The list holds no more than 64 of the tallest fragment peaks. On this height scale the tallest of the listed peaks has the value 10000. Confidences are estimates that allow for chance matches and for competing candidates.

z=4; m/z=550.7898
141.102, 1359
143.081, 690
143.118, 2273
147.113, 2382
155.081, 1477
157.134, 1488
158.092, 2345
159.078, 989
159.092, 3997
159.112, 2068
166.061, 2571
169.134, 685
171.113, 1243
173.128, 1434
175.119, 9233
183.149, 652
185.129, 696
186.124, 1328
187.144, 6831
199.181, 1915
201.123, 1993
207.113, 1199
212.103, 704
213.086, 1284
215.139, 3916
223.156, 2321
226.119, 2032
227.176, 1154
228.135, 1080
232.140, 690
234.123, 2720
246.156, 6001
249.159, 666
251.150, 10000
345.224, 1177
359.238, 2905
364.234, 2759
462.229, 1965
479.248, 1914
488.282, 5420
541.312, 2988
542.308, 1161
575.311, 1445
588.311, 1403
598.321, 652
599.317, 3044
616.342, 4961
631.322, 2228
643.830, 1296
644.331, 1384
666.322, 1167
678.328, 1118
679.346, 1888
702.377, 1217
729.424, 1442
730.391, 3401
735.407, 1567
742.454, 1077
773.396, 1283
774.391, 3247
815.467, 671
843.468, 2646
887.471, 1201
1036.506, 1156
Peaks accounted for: 175.119: y1 +R, 246.156: y2 +A, 359.238: y3 +L, 488.282: y4 +E, 616.342: y5 +Q, 729.424: y6 +I, 843.468: y7 +N, 251.150: b2 +LH, 364.234: b3 +L, 479.248: b9++, 643.830: b12++ +LTD, 679.346: b13++ +A, 158.092: y1-NH3, 599.317: y5-NH3, 223.156: a2, 143.118: int(LG-CO), 157.134: int(LA-CO), 171.113: int(LG), 185.129: int(LA), 187.144: int(LT-CO), 215.139: int(LT), 228.135: int(NL), 644.331: b12++ isotope
Candidates, best first:
1) LHLGSTPHNLTDANIQELAR [99%]
Modifications: none
Calculated monoisotopic mass: 2199.1396 Da
Mass error: -4.3 ppm
Matched intensity: 55%
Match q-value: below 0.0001
Source protein: vesicle-fusing ATPase (VPS4A, A0A3Q2HUA3)
Protein positions: 305-324
Species: Equus caballus
Order not shown by the fragments: L1-H2, G4-N9, L10-D12

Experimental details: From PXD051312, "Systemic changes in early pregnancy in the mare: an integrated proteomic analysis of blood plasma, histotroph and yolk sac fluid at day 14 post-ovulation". Organism(s): Equus caballus. Protein cleavage by trypsin. Peptide fragmentation: HCD.